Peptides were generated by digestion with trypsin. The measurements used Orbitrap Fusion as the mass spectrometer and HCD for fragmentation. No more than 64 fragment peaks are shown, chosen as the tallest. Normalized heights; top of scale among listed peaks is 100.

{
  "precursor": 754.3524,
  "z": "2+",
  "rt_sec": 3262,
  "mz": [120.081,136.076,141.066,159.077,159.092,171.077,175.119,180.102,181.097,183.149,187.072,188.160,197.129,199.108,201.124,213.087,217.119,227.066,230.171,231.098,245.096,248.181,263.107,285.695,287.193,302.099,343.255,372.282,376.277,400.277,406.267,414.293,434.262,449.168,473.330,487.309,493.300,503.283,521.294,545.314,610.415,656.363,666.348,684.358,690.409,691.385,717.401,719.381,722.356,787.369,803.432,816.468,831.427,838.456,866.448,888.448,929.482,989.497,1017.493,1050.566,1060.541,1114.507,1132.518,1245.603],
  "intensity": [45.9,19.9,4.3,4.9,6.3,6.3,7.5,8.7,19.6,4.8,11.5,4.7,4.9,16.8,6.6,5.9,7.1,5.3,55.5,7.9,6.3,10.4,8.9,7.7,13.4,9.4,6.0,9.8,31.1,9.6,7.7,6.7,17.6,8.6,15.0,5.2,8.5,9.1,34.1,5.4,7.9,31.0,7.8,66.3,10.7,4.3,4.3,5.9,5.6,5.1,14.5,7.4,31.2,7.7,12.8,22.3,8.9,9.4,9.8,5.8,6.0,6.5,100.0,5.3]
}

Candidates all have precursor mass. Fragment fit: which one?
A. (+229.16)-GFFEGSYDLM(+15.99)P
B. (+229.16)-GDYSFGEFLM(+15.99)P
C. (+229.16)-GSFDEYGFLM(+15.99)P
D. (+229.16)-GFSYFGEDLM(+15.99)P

Option: D; peptide: (+229.16)-GFSYFGEDLM(+15.99)P. Ion types: b and y; matched: 6 for A, 4 for B, 5 for C and 10 for D.

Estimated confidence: almost certain, 99%
Peak identities: F immonium at 120.081 | Y immonium at 136.076 | internal GE-28 at 159.077 | internal GE at 187.072 | y2-64 at 199.108 | cleaved tag at 230.171 | y2-18 at 245.096 | y2 at 263.107 | b1 at 287.193 | internal GED at 302.099 | a2 at 406.267 | b2 at 434.262 | internal FGED at 449.168 | a3 at 493.300 | b3-18 at 503.283 | b3 at 521.294 | a4 at 656.363 | b4-18 at 666.348 | b4 at 684.358 | p-64(2+) at 722.356 | a5 at 803.432 | b5 at 831.427 | b6 at 888.448 | a7 at 989.497 | b7 at 1017.493 | b8-18 at 1114.507 | b8 at 1132.518 | b9 at 1245.603